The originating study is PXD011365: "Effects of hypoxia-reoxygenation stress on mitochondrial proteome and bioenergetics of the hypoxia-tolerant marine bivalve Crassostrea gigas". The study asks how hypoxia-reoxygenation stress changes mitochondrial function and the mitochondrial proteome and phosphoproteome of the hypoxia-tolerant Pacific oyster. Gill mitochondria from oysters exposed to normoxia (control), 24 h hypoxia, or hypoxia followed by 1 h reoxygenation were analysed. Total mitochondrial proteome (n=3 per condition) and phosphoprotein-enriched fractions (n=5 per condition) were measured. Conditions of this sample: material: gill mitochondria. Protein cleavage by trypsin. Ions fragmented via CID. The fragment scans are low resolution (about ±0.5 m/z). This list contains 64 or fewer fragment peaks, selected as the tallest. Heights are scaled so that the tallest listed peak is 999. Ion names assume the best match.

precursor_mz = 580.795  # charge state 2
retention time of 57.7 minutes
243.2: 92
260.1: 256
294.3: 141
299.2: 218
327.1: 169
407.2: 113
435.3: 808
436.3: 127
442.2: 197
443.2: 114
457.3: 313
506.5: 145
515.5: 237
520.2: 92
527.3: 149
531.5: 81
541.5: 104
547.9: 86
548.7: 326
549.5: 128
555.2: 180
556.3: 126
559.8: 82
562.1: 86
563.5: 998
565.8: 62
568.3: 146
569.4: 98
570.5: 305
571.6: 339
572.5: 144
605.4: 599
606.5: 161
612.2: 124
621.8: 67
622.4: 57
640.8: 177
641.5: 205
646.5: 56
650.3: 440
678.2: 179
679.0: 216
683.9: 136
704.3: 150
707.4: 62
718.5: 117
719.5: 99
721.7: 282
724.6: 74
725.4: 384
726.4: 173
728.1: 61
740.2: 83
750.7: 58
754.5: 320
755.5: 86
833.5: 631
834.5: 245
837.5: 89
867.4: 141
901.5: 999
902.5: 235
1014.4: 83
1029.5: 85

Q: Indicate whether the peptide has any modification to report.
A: Yes. What should be reported: oxidation on M3.

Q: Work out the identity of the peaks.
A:
m/z 294.3: y2
m/z 457.3: y3
m/z 570.5: y4
m/z 641.5: y5
m/z 754.5: y6
m/z 901.5: y7
m/z 1029.5: y8
m/z 515.5: y8++
m/z 260.1: b2
m/z 407.2: b3
m/z 520.2: b4
m/z 704.3: b6
m/z 867.4: b7
m/z 1014.4: b8
m/z 243.2: b2-NH3
m/z 571.6: prec-H2O++
m/z 755.5: y6 13C
m/z 902.5: y7 13C

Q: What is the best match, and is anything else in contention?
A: MQM[+15.9949]LALYFK [high]

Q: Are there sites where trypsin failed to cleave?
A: Zero missed sites.

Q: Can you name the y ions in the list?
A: y2, y3, y4, y5, y6, y7 and y8.